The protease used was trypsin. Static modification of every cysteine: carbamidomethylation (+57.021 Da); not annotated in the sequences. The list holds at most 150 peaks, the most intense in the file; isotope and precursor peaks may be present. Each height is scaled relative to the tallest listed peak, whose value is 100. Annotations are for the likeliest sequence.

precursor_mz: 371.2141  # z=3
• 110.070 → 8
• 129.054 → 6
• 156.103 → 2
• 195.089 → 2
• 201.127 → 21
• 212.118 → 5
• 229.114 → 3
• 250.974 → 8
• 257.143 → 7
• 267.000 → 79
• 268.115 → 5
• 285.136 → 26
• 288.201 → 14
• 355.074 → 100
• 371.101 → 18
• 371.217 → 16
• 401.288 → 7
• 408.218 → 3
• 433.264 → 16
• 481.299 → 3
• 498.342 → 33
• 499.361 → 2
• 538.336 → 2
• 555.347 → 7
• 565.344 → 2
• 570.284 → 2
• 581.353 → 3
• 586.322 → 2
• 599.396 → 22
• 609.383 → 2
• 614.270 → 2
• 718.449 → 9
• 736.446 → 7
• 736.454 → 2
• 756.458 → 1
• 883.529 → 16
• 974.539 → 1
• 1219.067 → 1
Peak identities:
288.201: y2
401.288: y3
498.342: y4
599.396: y5
736.446: y6
883.529: y7
229.114: b2
614.270: b5
481.299: y4-NH3
718.449: y6-H2O
433.264: y7-H2O(2+)
201.127: a2
371.217: p(3+)
110.070: imm H
Best match: DLFHTPILR (very high)
Chemical formula: C52H82N14O13; Precursor mass error: +1.7 ppm; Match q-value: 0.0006; Neutral mass: 1110.620 Da